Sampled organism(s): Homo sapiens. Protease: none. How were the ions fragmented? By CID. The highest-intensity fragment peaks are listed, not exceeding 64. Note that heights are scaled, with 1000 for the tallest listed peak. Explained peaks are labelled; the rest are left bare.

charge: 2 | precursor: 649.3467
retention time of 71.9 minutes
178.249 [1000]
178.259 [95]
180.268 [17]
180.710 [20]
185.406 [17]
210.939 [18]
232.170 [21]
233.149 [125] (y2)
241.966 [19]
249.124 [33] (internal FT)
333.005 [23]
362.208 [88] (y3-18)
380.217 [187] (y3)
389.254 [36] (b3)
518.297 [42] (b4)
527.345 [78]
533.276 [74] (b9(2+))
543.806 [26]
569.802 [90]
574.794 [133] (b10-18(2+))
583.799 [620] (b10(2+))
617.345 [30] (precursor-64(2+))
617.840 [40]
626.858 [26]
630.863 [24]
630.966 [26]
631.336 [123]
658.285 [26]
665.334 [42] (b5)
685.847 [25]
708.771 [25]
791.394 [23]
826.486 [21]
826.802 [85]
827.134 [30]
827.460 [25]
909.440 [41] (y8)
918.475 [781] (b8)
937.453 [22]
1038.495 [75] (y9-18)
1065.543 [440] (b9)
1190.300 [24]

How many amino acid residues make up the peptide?
Peptide length = 11 residues.

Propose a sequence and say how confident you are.
KIFEM[+15.9949]GPVFTL
Conf.: high, 99%

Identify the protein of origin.
Cytochrome c oxidase subunit 2 (MT-CO2, P00403), residues 217 to 227.

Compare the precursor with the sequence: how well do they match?
0.0 ppm, based on a calculated m/z of 649.3467.

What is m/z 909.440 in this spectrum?
At m/z 909.440: y8, corresponding to the last 8 residues (EMGPVFTL), charge 1+.

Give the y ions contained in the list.
y2, y3 and y8.